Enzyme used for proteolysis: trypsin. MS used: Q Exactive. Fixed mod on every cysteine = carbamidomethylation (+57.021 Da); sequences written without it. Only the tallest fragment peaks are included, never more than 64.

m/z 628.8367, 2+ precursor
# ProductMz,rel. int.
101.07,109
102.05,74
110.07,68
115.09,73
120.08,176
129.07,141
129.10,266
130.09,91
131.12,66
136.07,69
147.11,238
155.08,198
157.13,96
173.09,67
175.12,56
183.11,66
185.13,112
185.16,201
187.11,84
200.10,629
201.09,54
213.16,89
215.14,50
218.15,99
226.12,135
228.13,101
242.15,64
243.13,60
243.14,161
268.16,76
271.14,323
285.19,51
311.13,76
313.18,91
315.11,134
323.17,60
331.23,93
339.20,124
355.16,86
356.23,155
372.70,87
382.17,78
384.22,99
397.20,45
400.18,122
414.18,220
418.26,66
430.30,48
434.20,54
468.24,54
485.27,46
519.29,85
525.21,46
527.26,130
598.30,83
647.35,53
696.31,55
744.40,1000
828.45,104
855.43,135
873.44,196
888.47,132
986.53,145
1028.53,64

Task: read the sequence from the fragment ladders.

The neutral mass of the precursor (m/z 628.8367, 2+) is 1255.659 Da.

y ladder, starting at 19.018 for water plus a proton, read from the C-terminus:
y1 147.11: +128.09 = K
y2 218.15: +71.04 = A
y3 331.23: +113.08 = L/I
y4 430.30: +99.07 = V
y6 647.35: +217.05 = a gap (could be C(+57.02) + G, in either order)
y7 744.40: +97.05 = P
y8 873.44: +129.04 = E
y9 986.53: +113.09 = L/I
Beyond the last y ion, up to the whole peptide (MH+): 270.14 = a gap (could be N + R, in either order)

The b ions, taken from the N-terminus, build up from a proton (1.007):
b? 129.07: +128.06 = a gap (could be Q, or A + G, in either order)
b? 200.10: +71.03 = A
b? 271.14: +71.04 = A
b? 384.22: +113.08 = L/I

From these steps alone: [128.06]AALEP[217.05]VLAK. L is written for L/I.

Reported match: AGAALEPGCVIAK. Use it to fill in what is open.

Gap 128.06 -> AG (128.059)
Gap 217.05 -> GC[Carbamidomethyl] (217.052)
Peptide mass: 1255.659 Da (calculated).

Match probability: 0.99
Annotated peaks:
  101.07 a2
  102.05 imm E
  129.07 b2
  129.10 y1-18
  130.09 y1-17
  147.11 y1
  155.08 int. PG
  157.13 int. AL-28
  185.13 int. AL
  185.16 int. VI-28
  200.10 b3
  213.16 int. VI
  215.14 int. LE-28
  218.15 y2
  243.13 int. LE
  243.14 a4
  271.14 b4
  313.18 int. GAAL
  315.11 int. PGC
  331.23 y3
  356.23 a5
  372.70 y7^2
  384.22 b5
  397.20 int. LEPG
  414.18 int. PGCV
  430.30 y4
  527.26 int. PGCVI
  598.30 int. PGCVIA
  647.35 y6
  744.40 y7
  855.43 y8-18
  873.44 y8
  986.53 y9